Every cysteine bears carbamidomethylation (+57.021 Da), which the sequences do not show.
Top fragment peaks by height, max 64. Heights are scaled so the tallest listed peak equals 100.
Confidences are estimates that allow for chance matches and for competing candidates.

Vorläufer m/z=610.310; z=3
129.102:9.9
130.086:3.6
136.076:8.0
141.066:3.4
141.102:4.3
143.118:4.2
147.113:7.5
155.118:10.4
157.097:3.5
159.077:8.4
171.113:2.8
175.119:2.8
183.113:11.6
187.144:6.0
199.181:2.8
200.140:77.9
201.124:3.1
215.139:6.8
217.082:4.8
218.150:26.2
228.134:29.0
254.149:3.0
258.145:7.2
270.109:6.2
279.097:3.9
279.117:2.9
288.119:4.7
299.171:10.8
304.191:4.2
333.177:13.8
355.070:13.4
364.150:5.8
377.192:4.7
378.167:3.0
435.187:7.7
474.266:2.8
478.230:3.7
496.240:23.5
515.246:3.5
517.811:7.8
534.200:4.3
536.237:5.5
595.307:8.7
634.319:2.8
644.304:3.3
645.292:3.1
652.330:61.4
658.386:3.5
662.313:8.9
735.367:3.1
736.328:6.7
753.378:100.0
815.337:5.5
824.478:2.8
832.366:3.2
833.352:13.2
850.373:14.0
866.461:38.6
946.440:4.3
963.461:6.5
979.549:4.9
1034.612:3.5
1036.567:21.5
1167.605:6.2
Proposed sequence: NIASEFMGLITGVYDAK
How sure: 0.99
Calculated monoisotopic mass: 1827.9077 Da
Intensity explained: 87%
Backbone bonds with an ion: 14 of 16
Protein: Homogentisate 1,2-dioxygenase (hmgA, Q0K0L8)
Position in protein: 338-354
Protein's organism: Cupriavidus necator
Observed mass: 1827.908 Da
Order not fixed by the main ion series: N1-I2, S4-E5
Fragment annotation:
129.102:9.9 y1-18
130.086:3.6 y1-17
136.076:8.0 immonium Y
141.066:3.4 int. AS-18
141.102:4.3 n/a
143.118:4.2 int. GL-28
147.113:7.5 y1
155.118:10.4 n/a
157.097:3.5 int. GV
159.077:8.4 int. AS
171.113:2.8 int. GL
175.119:2.8 n/a
183.113:11.6 n/a
187.144:6.0 int. IT-28
199.181:2.8 n/a
200.140:77.9 a2
201.124:3.1 y2-17
215.139:6.8 int. IT
217.082:4.8 int. SE
218.150:26.2 y2
228.134:29.0 b2
254.149:3.0 n/a
258.145:7.2 int. TGV
270.109:6.2 int. ASE-18
279.097:3.9 int. YD
279.117:2.9 int. FM
288.119:4.7 int. ASE
299.171:10.8 b3
304.191:4.2 n/a
333.177:13.8 y3
355.070:13.4 n/a
364.150:5.8 int. SEF
377.192:4.7 y7^2+
378.167:3.0 int. VYD
435.187:7.7 int. ASEF
474.266:2.8 n/a
478.230:3.7 y4-18
496.240:23.5 y4
515.246:3.5 b5
517.811:7.8 n/a
534.200:4.3 n/a
536.237:5.5 n/a
595.307:8.7 y5
634.319:2.8 y6-18
644.304:3.3 b6-18
645.292:3.1 b6-17
652.330:61.4 y6
658.386:3.5 n/a
662.313:8.9 b6
735.367:3.1 y7-18
736.328:6.7 n/a
753.378:100.0 y7
815.337:5.5 n/a
824.478:2.8 n/a
832.366:3.2 b8-18
833.352:13.2 b8-17
850.373:14.0 b8
866.461:38.6 y8
946.440:4.3 b9-17
963.461:6.5 b9
979.549:4.9 y9
1034.612:3.5 n/a
1036.567:21.5 y10
1167.605:6.2 y11

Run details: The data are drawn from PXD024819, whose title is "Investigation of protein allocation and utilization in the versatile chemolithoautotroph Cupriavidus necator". In terms of species, the sample is from Cupriavidus necator H16. Sample conditions: strain: H16 (DSM 428); genome: GCA_000009285.2; material: whole cells; setting: chemostat steady state; medium: minimal medium, ammonium limitation (fructose carbon source); dilution rate: 0.20 per hour. Digestion enzyme: trypsin. The mass spectrometer used was Q Exactive HF, with HCD as the fragmentation method.